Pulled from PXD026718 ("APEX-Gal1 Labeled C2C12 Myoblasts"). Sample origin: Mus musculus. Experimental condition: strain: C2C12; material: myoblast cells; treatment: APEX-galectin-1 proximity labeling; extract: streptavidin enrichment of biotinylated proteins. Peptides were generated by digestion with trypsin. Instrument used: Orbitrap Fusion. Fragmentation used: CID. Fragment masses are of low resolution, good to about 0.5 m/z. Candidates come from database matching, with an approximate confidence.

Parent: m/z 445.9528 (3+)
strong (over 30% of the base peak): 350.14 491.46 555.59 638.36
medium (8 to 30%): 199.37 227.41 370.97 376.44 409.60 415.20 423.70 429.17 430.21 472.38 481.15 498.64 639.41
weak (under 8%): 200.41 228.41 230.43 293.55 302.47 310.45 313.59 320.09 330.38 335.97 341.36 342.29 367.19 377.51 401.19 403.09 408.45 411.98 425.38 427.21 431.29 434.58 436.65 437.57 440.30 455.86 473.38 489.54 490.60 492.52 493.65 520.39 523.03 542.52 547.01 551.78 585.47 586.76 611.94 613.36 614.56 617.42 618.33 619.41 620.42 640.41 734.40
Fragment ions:
555.59: y5^2
350.14: b4^2
491.46: y2
638.36: y3
423.70: b5^2
376.44: y1
498.64: y4^2
481.15: b6^2
199.37: a2
227.41: b2
639.41: y3 M+1
370.97: y5^3
341.36: b3
492.52: y2 M+1
377.51: y1 M+1
Plausible peptides:
- LLNK[TMT6plex]FDK[TMT6plex] (prob. 0.98)
Molecular formula: C57[13C]8H108N12[15N]2O15
Calculated mass: 1334.8328 Da
Precursor mass error: +2.8 ppm
Bond coverage: 5 of 6
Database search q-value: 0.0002
Taxon: Mus musculus
Precursor neutral mass: 1334.837 Da